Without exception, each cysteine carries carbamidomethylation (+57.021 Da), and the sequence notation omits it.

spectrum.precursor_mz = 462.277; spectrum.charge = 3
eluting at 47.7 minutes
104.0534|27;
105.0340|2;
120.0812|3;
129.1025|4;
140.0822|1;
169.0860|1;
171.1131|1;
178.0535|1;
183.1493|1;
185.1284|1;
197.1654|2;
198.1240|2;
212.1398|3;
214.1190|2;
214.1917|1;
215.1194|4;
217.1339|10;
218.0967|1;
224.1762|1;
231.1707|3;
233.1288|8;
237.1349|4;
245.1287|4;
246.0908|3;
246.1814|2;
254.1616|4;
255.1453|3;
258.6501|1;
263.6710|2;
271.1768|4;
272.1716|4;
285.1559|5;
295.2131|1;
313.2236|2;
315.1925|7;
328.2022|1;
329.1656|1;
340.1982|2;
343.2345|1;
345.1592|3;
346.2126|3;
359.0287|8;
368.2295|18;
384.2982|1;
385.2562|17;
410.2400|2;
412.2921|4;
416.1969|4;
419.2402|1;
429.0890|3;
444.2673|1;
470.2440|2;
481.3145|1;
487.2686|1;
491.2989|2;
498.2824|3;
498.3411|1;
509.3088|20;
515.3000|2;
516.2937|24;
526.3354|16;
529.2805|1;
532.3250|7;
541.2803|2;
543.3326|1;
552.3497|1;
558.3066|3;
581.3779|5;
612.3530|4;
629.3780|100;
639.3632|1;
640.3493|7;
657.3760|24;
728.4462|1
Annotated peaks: 385.26 = y3 +PRL, 532.33 = y4 +F, 629.38 = y5 +P, 315.19 = y5^2, 728.45 = y6 +V, 487.27 = y8^2 +NM, 313.22 = b3 +KLA, 412.29 = b4 +V, 526.34 = b5 +N, 263.67 = b5^2, 657.38 = b6 +M, 271.18 = y2-NH3, 368.23 = y3-NH3, 515.30 = y4-NH3, 612.35 = y5-NH3, 224.18 = b2-H2O, 295.21 = b3-H2O, 509.31 = b5-NH3, 639.36 = b6-H2O, 640.35 = b6-NH3, 214.19 = a2, 384.30 = a4, 498.34 = a5, 171.11 = int(AV), 185.13 = int(LA), 214.12 = int(VN), 217.13 = int(PF-CO), 218.10 = int(NM-CO), 245.13 = int(PF), 246.09 = int(NM), 254.16 = int(PR), 285.16 = int(AVN), 345.16 = int(VNM), 416.20 = int(AVNM), 498.28 = int(PFPR), 104.05 = immonium M, 120.08 = immonium F
Candidate: KLAVNMVPFPRL [99%]
Formula: C65H109N17O14S
Calculated monoisotopic mass: 1383.8061 Da
Bond coverage: 7 of 11
Neutral mass: 1383.809 Da
Specificity: one end was not made by the enzyme

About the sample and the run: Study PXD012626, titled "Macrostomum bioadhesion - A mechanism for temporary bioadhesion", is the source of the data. In terms of species, the sample is from Macrostomum lignano. The study identifies the proteins behind temporary adhesion in the flatworm Macrostomum lignano. Adhesive footprints from intact and tail-amputated worms, deglycosylated tail tissue, and lectin PNA pull-downs with blocked-lectin controls were analysed by LC-MS/MS after digestion with different proteases. Sample details: strain: DV1; material: tail tissue; extract: deglycosylated. Proteins were subjected to digestion with Lys-N. Which instrument and fragmentation? Q Exactive and HCD.